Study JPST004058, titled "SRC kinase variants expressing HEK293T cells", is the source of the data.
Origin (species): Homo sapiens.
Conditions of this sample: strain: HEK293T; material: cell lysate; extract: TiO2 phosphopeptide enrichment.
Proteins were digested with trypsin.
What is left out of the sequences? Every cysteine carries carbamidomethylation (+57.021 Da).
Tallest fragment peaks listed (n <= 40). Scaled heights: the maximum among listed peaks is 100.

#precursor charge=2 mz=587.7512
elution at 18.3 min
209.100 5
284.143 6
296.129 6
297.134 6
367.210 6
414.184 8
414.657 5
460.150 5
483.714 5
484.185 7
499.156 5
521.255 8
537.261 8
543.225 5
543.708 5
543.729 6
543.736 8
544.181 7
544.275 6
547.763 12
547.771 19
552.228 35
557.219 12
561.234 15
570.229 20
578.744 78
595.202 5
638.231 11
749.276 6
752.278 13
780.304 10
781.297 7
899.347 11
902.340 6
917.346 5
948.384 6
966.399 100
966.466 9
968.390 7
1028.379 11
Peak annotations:
  537.261 y4+
  780.304 y5+ +Y[+79.9663]
  966.399 y7+ +SV
  552.228 y8++ +H
  209.100 b2+ +AH
  638.231 b5+ +SVY[+79.9663]
  752.278 b6+ +N
  899.347 b7+ +F
  1028.379 b8+ +E
  948.384 y7-H2O+
  543.225 y8-H2O++
  543.708 y8-NH3++
  578.744 prec-H2O++
  544.181 SVY[+79.9663]N internal
  543.729 y8-H2O++ M+1
Top candidate: AHSVY[+79.9663]NFEK [99%]
PTMs: phosphorylation on Y5 | Monoisotopic mass: 1173.4856 Da | Mass error: +1.9 ppm | Explained intensity: 60% | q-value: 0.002 | From protein: Origin recognition complex subunit 4 (ORC4, O43929) | Residues: 361-369 | Organism: Homo sapiens | Order not fixed by the main ion series: S3-V4